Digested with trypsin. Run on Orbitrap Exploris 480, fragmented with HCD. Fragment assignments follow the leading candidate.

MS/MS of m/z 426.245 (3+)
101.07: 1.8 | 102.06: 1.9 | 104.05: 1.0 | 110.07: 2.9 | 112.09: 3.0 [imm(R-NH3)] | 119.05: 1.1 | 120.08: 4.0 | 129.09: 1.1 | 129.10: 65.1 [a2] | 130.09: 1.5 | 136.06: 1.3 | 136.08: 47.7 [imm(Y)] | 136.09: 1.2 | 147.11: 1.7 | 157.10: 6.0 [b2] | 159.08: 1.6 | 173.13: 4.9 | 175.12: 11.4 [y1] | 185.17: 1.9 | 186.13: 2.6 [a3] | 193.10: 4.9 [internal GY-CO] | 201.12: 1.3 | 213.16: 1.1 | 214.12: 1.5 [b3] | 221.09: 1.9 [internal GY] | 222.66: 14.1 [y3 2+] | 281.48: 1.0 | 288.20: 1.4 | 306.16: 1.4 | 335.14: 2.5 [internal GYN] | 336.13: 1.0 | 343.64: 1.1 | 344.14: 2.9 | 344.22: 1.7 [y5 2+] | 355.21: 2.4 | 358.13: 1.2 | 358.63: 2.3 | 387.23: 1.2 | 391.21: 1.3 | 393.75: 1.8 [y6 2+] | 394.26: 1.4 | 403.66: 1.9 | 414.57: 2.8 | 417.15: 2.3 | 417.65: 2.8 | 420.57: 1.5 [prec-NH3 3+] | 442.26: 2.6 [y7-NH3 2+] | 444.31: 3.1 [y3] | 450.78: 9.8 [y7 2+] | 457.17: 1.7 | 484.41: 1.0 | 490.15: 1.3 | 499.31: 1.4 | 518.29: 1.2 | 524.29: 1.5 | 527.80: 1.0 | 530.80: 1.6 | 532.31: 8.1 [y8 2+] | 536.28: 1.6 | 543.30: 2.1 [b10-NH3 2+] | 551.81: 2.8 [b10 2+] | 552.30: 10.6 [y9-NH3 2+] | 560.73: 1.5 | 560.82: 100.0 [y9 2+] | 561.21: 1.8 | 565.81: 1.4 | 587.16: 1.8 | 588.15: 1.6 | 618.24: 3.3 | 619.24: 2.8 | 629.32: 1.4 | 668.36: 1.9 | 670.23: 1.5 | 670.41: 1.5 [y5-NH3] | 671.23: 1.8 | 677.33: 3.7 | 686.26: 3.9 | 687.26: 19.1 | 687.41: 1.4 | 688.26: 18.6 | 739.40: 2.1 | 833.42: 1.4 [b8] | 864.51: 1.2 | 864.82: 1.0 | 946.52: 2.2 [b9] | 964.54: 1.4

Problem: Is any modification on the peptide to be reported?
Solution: No, there is none to report.

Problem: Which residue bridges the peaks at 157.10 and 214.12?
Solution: The spacing of 57.02 matches glycine (G), whose residue mass is 57.02.

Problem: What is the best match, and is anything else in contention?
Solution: GVGYNVKDLRR
Confidence: confident